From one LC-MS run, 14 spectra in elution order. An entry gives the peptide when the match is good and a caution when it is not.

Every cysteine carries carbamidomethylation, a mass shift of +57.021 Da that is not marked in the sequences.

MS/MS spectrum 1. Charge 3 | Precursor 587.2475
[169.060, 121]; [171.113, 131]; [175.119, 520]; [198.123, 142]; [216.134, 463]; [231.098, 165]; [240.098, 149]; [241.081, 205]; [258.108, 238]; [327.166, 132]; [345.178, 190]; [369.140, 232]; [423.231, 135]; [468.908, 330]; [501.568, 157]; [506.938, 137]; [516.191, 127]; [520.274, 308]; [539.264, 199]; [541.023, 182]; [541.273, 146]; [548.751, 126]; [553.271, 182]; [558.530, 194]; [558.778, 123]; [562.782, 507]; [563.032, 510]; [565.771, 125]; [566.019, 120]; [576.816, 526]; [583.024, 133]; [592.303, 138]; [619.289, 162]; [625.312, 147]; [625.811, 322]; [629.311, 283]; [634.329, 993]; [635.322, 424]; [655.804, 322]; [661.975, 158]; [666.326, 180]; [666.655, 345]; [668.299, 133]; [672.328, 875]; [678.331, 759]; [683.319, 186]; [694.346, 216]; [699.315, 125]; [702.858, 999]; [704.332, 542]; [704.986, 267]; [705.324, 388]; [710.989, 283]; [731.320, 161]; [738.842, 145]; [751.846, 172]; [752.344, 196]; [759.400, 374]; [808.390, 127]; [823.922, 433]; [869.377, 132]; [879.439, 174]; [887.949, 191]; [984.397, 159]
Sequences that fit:
1. GQS(+79.97)PPTKDGGSDYQSR - 0.90
Peak labels:
- 175.119: y1
- 553.271: y4
- 668.299: y5
- 869.377: y8
- 984.397: y9
- 655.804: y12^2
- 704.332: y13^2
- 738.842: y14-98^2
- 169.060: b2-17

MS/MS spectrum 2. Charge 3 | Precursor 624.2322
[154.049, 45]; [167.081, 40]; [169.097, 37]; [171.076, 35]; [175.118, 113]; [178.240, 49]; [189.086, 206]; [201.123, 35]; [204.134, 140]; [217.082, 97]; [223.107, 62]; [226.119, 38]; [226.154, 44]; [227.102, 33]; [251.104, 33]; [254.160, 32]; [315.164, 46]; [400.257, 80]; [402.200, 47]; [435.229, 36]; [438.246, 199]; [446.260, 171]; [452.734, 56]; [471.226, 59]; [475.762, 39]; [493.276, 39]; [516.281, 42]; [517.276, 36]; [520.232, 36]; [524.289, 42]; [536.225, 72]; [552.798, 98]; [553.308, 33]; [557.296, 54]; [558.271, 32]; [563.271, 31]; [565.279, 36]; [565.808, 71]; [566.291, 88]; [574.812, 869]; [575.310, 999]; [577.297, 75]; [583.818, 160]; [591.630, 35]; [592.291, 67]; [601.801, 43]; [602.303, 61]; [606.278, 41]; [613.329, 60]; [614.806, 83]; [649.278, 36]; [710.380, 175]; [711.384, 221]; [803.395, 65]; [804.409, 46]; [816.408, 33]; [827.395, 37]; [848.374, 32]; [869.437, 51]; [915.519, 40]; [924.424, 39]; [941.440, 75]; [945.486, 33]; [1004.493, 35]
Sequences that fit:
1. SENSSTQS(+79.97)S(+79.97)PEMPTTK - 0.20
2. SENS(+79.97)STQSS(+79.97)PEMPTTK - 0.15
3. SENSS(+79.97)TQSS(+79.97)PEMPTTK - 0.15
4. SENSST(+79.97)QSS(+79.97)PEMPTTK - 0.10
Peak labels (best match):
- 446.260: y4
- 577.297: y5
- 803.395: y7
- 402.200: y7^2
- 217.082: b2
- 189.086: a2

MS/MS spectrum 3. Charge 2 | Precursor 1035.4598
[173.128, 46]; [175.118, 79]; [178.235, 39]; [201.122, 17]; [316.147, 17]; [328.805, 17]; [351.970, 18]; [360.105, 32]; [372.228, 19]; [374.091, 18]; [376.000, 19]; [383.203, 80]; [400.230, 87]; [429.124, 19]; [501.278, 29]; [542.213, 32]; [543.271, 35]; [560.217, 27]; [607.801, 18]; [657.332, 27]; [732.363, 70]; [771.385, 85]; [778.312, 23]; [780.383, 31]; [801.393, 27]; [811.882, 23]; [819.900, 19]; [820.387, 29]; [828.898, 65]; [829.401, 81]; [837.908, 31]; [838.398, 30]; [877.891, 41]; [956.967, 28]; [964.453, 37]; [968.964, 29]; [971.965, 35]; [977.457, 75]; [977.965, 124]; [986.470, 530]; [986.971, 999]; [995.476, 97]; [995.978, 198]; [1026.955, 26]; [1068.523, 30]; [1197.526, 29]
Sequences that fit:
1. SIDDEVVEQRS(+79.97)GSSTPQR - 0.90
2. SIDDEVVEQRSGS(+79.97)STPQR - 0.05
Peak labels (best match):
- 175.118: y1
- 400.230: y3
- 501.278: y4
- 732.363: y7
- 820.387: y14^2
- 877.891: y15^2
- 201.122: b2
- 316.147: b3
- 560.217: b5
- 383.203: y3-17
- 657.332: y6-18
- 801.393: y8-98
- 543.271: y10-98^2
- 607.801: y11-98^2
- 771.385: y14-98^2
- 828.898: y15-98^2
- 542.213: b5-18
- 173.128: a2
- 986.470: precursor-98^2
- 1026.955: precursor-17^2
- 360.105: internal-DDE
- 829.401: y15-98^2+i
- 986.971: precursor-98^2+i

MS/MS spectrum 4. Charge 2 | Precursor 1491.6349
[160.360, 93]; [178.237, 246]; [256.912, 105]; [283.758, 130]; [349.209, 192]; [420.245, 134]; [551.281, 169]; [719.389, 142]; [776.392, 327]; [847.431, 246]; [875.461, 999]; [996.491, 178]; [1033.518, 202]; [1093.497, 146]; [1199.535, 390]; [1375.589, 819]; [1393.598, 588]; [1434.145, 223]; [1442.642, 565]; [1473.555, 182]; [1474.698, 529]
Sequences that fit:
1. TTSQS(+79.97)PDAQASCGHPQTDSVAGPAMATTK - 0.60
2. TTS(+79.97)QSPDAQASCGHPQTDSVAGPAMATTK - 0.15
3. T(+79.97)TSQSPDAQASCGHPQTDSVAGPAMATTK - 0.10
4. TT(+79.97)SQSPDAQASCGHPQTDSVAGPAMATTK - 0.05
Peak labels (best match):
- 349.209: y3
- 420.245: y4
- 551.281: y5
- 719.389: y7
- 776.392: y8
- 847.431: y9
- 1033.518: y11
- 1474.698: y15
- 1093.497: y22^2
- 1199.535: y24^2
- 1442.642: precursor-98^2

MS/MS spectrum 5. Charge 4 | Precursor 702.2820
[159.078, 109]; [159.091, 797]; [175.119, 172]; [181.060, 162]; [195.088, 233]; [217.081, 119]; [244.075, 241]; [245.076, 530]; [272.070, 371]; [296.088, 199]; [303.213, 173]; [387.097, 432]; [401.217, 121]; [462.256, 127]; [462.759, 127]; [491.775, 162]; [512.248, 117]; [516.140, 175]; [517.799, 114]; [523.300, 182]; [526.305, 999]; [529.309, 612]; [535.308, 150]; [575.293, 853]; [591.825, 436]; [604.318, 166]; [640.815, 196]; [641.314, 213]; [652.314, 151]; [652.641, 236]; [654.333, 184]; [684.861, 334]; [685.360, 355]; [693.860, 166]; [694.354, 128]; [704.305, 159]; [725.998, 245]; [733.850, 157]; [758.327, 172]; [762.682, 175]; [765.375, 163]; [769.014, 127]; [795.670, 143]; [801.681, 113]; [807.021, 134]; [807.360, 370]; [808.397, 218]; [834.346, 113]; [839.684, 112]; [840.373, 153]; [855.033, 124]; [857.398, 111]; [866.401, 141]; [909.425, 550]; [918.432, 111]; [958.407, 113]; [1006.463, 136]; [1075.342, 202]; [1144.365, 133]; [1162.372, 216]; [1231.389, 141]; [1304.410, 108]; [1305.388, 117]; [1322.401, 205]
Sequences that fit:
1. ECDEYGHSDSCWMPVRTS(+79.97)PERK - 0.80
2. ECDEYGHSDSCWMPVRT(+79.97)SPERK - 0.10
Peak labels (best match):
- 303.213: y2
- 529.309: y4
- 575.293: y9^2
- 640.815: y10^2
- 733.850: y11^2
- 857.398: y13^2
- 958.407: y15^2
- 758.327: y18^3
- 839.684: y20^3
- 526.305: y9-98^2
- 591.825: y10-98^2
- 684.861: y11-98^2
- 808.397: y13-98^2
- 909.425: y15-98^2
- 1006.463: y17-98^2
- 272.070: b2-18
- 387.097: b3-18
- 516.140: b4-18
- 1075.342: b9-18
- 1162.372: b10-18
- 1322.401: b11-18
- 195.088: internal-GH
- 217.081: internal-DE-28
- 245.076: internal-DE
- 159.091: immonium W
- 641.314: y10^2+i
- 685.360: y11-98^2+i

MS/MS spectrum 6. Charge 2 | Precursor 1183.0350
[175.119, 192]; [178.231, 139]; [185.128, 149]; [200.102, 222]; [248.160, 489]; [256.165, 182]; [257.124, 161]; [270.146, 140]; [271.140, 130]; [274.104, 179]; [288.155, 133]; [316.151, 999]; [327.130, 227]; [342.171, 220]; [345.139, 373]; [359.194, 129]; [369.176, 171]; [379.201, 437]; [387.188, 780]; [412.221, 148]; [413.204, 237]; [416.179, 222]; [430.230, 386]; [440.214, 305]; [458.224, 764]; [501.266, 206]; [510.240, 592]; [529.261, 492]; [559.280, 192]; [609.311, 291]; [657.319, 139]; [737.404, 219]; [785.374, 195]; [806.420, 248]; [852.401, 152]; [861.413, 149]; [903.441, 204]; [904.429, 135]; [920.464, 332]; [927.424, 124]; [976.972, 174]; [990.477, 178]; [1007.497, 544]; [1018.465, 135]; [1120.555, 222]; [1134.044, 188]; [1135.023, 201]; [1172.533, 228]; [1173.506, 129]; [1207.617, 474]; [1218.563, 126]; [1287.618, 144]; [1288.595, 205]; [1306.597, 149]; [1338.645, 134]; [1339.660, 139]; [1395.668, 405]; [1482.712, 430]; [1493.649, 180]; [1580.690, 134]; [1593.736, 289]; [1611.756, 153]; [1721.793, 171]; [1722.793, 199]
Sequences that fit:
1. SDIAAAQQSGMSLSNS(+79.97)KVMMTK - 0.95
Peak labels:
- 248.160: y2
- 379.201: y3
- 510.240: y4
- 609.311: y5
- 737.404: y6
- 1218.563: y10
- 1493.649: y13
- 1580.690: y14
- 316.151: b3
- 387.188: b4
- 458.224: b5
- 529.261: b6
- 657.319: b7
- 785.374: b8
- 806.420: y7-98
- 920.464: y8-98
- 1007.497: y9-98
- 1207.617: y11-98
- 1395.668: y13-98
- 1482.712: y14-98
- 369.176: b4-18
- 440.214: b5-18
- 288.155: a3
- 359.194: a4
- 430.230: a5
- 501.266: a6
- 1134.044: precursor-98^2
- 185.128: internal-IA
- 200.102: internal-AQ
- 256.165: internal-IAA
- 257.124: internal-QQ
- 271.140: internal-AAQ

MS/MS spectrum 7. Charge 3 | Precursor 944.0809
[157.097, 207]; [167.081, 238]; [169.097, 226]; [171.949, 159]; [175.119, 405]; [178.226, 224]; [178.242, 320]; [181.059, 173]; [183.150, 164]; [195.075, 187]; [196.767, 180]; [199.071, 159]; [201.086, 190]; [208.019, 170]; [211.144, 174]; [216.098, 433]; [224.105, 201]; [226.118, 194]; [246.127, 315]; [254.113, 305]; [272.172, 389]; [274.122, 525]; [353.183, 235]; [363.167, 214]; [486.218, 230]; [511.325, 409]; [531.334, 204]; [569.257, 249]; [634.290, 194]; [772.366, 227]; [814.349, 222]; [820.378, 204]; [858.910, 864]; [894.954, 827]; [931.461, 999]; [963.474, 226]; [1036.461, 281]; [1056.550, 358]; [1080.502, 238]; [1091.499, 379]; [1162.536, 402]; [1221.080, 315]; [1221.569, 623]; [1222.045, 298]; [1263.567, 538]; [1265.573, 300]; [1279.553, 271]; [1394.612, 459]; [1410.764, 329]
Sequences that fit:
1. LCPSSVDTSS(+79.97)PPKMTACPSLQEAMR - 0.55
2. LCPSSVDTS(+79.97)SPPKMTACPSLQEAMR - 0.10
3. LCPSSVDT(+79.97)SSPPKMTACPSLQEAMR - 0.10
4. LCPSS(+79.97)VDTSSPPKMTACPSLQEAMR - 0.05
Peak labels (best match):
- 175.119: y1
- 634.290: y5
- 931.461: y8
- 1091.499: y9
- 1162.536: y10
- 1263.567: y11
- 1394.612: y12
- 858.910: y15^2
- 1036.461: y18^2
- 274.122: b2
- 1222.045: y22-17^2
- 1279.553: b24-98^2
- 246.127: a2
- 486.218: internal-PSSVD

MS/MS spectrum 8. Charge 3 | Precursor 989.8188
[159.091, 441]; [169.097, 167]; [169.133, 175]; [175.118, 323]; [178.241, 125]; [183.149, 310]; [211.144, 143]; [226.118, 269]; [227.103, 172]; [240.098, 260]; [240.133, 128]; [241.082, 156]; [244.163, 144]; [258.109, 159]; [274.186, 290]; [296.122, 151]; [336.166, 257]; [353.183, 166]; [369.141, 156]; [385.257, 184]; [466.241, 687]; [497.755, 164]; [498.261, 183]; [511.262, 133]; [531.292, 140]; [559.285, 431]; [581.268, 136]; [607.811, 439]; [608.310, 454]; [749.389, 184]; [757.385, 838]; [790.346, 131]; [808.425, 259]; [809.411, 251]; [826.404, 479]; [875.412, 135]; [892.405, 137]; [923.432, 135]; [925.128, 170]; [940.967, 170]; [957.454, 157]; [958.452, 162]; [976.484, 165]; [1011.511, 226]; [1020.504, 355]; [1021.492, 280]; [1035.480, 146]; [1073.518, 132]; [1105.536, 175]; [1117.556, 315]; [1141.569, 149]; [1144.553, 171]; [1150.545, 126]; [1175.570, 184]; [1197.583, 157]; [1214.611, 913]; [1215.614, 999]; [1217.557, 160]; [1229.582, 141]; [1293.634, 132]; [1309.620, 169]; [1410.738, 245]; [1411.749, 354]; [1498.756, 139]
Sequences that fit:
1. LPPASTPTS(+79.97)PSSPGLSPVPPPDKVDGFSR - 0.20
2. LPPASTPTSPSS(+79.97)PGLSPVPPPDKVDGFSR - 0.20
3. LPPAST(+79.97)PTSPSSPGLSPVPPPDKVDGFSR - 0.15
4. LPPASTPTSPSSPGLS(+79.97)PVPPPDKVDGFSR - 0.10
Peak labels (best match):
- 175.118: y1
- 466.241: y4
- 581.268: y5
- 808.425: y7
- 1020.504: y9
- 1117.556: y10
- 559.285: y10^2
- 1214.611: y11
- 607.811: y11^2
- 1410.738: y13
- 749.389: y14^2
- 211.144: b2
- 1144.553: b23^2
- 1197.583: y11-17
- 1105.536: b12-98
- 183.149: a2
- 353.183: internal-PPAS
- 608.310: y11^2+i
- 1215.614: y11+i
- 1411.749: y13+i

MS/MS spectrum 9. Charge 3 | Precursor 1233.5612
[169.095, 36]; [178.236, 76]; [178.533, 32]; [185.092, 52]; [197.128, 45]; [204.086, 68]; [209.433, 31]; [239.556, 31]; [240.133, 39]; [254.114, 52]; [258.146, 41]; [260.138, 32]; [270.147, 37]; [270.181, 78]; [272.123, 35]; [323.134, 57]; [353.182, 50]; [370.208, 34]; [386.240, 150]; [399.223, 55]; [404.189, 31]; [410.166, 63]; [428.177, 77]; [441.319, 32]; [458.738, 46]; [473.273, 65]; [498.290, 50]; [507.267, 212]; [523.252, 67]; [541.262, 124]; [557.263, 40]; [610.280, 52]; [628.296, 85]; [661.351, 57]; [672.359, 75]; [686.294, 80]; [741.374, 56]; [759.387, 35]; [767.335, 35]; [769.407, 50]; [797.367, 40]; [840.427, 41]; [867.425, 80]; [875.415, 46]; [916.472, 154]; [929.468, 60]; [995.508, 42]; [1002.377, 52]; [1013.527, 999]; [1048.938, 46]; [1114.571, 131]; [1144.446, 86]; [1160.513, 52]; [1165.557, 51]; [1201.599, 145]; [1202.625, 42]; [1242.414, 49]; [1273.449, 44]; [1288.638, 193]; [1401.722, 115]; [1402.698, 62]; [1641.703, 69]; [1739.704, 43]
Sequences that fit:
1. VGIVEPSSATS(+79.97)GDSDDAAPSSSSILSSTPPSASTSPAAK - 0.30
2. VGIVEPSSATSGDS(+79.97)DDAAPSSSSILSSTPPSASTSPAAK - 0.25
3. VGIVEPSSAT(+79.97)SGDSDDAAPSSSSILSSTPPSASTSPAAK - 0.20
Peak labels (best match):
- 386.240: y4
- 473.273: y5
- 661.351: y7
- 916.472: y10
- 458.738: y10^2
- 1013.527: y11
- 507.267: y11^2
- 1114.571: y12
- 1201.599: y13
- 1288.638: y14
- 1401.722: y15
- 270.181: b3
- 498.290: b5
- 769.407: b8
- 1739.704: b18
- 995.508: y11-18
- 169.095: internal-AP
- 185.092: internal-PS
- 240.133: internal-AAP
- 254.114: internal-PSS-18
- 272.123: internal-PSS
- 353.182: internal-PPSA
- 399.223: internal-GIVE
- 541.262: internal-PPSAST

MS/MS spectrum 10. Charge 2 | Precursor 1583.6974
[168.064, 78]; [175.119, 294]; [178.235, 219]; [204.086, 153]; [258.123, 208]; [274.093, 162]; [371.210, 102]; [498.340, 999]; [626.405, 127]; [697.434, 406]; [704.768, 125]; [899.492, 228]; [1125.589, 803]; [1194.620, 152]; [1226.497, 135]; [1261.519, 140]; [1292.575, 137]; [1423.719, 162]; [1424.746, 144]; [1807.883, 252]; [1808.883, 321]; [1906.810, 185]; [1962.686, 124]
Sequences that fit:
1. WALSTEDANASDPSAEGTAS(+79.97)PESDAQPLIR - 0.90
Peak labels:
- 175.119: y1
- 498.340: y4
- 626.405: y5
- 697.434: y6
- 899.492: y8
- 1125.589: y10
- 1292.575: y11
- 258.123: b2
- 371.210: b3
- 1261.519: b12
- 1194.620: y11-98
- 1423.719: y14-98
- 1807.883: y18-98
- 1808.883: y18-98+i

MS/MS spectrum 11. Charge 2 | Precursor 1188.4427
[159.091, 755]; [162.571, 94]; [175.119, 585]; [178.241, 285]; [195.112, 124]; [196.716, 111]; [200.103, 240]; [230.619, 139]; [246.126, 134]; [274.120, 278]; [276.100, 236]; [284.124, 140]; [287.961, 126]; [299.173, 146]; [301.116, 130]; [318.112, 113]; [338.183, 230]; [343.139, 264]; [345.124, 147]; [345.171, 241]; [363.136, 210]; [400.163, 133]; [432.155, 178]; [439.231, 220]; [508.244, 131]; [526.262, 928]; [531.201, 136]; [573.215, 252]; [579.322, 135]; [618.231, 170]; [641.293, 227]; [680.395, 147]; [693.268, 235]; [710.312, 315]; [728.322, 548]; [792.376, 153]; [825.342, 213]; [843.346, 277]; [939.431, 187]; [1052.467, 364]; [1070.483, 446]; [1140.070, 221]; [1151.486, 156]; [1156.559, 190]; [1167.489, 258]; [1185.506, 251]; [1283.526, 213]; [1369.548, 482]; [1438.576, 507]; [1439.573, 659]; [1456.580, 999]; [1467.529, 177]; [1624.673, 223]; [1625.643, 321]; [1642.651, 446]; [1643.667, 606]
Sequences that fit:
1. SGMSSWWSS(+79.97)DDNLDSDSTYR - 0.90
2. SGMSSWWSSDDNLDS(+79.97)DSTYR - 0.05
Peak labels (best match):
- 175.119: y1
- 338.183: y2
- 439.231: y3
- 526.262: y4
- 641.293: y5
- 728.322: y6
- 843.346: y7
- 1070.483: y9
- 1185.506: y10
- 1467.529: y12
- 276.100: b3
- 363.136: b4
- 710.312: y6-18
- 825.342: y7-18
- 1052.467: y9-18
- 1167.489: y10-18
- 1369.548: y12-98
- 1456.580: y13-98
- 1642.651: y14-98
- 345.124: b4-18
- 432.155: b5-18
- 618.231: b6-18
- 246.126: internal-SW-28
- 274.120: internal-SW
- 159.091: immonium W
- 1643.667: y14-98+i

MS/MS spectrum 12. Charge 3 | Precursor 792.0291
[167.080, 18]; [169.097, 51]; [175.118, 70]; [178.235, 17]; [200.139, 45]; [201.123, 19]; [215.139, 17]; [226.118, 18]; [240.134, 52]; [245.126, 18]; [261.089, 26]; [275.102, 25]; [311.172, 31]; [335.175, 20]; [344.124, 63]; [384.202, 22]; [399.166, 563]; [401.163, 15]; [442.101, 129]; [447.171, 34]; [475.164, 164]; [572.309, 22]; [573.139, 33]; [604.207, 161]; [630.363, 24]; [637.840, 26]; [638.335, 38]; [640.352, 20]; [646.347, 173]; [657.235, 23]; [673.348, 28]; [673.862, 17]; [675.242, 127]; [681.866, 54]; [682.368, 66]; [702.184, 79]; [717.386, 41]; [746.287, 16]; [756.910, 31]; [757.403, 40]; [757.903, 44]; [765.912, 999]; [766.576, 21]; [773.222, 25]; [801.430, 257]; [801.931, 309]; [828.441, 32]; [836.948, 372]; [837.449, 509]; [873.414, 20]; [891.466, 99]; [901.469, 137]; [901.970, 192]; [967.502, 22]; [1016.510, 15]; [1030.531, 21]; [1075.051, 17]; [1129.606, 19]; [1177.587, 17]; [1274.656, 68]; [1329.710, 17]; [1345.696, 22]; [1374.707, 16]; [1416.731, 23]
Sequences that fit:
1. (-17.03)-QYS(+79.97)MEAAPAAPFRPSQGFLSR - 0.99
Peak labels:
- 175.118: y1
- 891.466: y8
- 646.347: y11^2
- 681.866: y12^2
- 717.386: y13^2
- 765.912: y14^2
- 801.430: y15^2
- 836.948: y16^2
- 901.469: y17^2
- 275.102: b2
- 442.101: b3
- 573.139: b4
- 702.184: b5
- 773.222: b6
- 245.126: y2-17
- 1274.656: y11-17
- 637.840: y11-17^2
- 1345.696: y12-17
- 673.348: y12-17^2
- 1416.731: y13-17
- 756.910: y14-18^2
- 757.403: y14-17^2
- 828.441: y16-17^2
- 344.124: b3-98
- 475.164: b4-98
- 604.207: b5-98
- 675.242: b6-98
- 746.287: b7-98
- 169.097: internal-AP
- 201.123: internal-LS
- 240.134: internal-AAP
- 261.089: internal-ME
- 311.172: internal-AAPA
- 640.352: internal-PAAPFR
- 638.335: y11-17^2+i
- 682.368: y12^2+i
- 757.903: y14-17^2+i
- 801.931: y15^2+i
- 837.449: y16^2+i
- 901.970: y17^2+i

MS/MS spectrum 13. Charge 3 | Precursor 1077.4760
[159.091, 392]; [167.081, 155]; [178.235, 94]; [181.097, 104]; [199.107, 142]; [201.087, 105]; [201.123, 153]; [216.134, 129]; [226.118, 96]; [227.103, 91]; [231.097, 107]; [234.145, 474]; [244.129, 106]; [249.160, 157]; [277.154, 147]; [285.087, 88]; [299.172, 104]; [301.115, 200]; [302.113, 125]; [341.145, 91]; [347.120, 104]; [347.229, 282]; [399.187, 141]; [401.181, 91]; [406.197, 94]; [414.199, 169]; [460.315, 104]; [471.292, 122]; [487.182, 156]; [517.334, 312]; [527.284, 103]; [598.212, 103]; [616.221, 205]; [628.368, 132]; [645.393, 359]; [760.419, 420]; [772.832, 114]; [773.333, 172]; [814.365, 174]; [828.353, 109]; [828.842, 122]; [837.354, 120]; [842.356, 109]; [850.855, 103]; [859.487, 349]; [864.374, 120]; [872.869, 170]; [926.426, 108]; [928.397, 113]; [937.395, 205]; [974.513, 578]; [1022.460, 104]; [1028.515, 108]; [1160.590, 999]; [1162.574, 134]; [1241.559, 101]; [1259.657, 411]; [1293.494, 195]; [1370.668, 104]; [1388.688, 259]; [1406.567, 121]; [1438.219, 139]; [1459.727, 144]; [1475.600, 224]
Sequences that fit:
1. SSGDGTEWDKDDLS(+79.97)PTAEVWDVDQGLISK - 0.95
Peak labels:
- 234.145: y2
- 347.229: y3
- 460.315: y4
- 517.334: y5
- 645.393: y6
- 760.419: y7
- 859.487: y8
- 974.513: y9
- 1160.590: y10
- 1259.657: y11
- 347.120: b4
- 1293.494: b12
- 1406.567: b13
- 216.134: y2-18
- 628.368: y6-17
- 487.182: b6-18
- 616.221: b7-18
- 1475.600: b14-98
- 837.354: b16-98^2
- 872.869: b17-98^2
- 937.395: b18-98^2
- 181.097: internal-PT-18
- 199.107: internal-PT
- 201.087: internal-AE
- 201.123: internal-IS
- 231.097: internal-TE
- 244.129: internal-DK
- 299.172: internal-QGL
- 301.115: internal-DQG
- 302.113: internal-WD
- 399.187: internal-PTAE
- 401.181: internal-VWD
- 414.199: internal-DQGL
- 159.091: immonium W

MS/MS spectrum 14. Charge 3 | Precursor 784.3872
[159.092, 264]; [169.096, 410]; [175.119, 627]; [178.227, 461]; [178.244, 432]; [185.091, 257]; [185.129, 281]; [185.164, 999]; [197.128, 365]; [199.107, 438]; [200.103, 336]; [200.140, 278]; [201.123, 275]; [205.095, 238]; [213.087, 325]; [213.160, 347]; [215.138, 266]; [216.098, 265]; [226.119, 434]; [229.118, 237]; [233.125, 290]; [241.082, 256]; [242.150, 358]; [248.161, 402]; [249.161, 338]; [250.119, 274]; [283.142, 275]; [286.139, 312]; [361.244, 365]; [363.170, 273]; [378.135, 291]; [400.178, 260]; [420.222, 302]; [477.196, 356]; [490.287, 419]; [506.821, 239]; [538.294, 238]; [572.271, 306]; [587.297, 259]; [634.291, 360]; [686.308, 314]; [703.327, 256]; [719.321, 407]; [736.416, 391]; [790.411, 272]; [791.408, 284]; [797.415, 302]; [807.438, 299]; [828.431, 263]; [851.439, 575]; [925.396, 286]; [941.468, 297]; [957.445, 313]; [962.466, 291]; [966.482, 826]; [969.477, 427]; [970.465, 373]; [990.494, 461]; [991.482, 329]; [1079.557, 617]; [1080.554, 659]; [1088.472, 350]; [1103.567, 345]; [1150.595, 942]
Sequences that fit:
1. LVSS(+79.97)ESKNYIALDDFVELTK - 0.40
2. LVS(+79.97)SESKNYIALDDFVELTK - 0.35
3. LVSSES(+79.97)KNYIALDDFVELTK - 0.25
Peak labels (best match):
- 248.161: y2
- 361.244: y3
- 490.287: y4
- 736.416: y6
- 851.439: y7
- 966.482: y8
- 1079.557: y9
- 1150.595: y10
- 213.160: b2
- 925.396: b8
- 1088.472: b9
- 990.494: b9-98
- 1103.567: b10-98
- 185.164: a2
- 477.196: internal-DDFV
- 1080.554: y9+i

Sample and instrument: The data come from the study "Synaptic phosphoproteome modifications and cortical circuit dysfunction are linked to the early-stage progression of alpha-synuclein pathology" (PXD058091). The sample analysed here came from Mus musculus. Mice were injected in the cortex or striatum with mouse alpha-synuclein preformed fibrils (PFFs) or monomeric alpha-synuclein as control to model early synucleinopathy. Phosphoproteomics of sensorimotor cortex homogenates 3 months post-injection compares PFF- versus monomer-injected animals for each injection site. Sample conditions: strain: C57; material: sensorimotor cortex homogenate; treatment: alpha-synuclein preformed fibrils; time: 3 months post-injection; extract: phosphopeptide enrichment (PolyMAC). Digestion was done with trypsin. Setup: Orbitrap Fusion Lumos, HCD.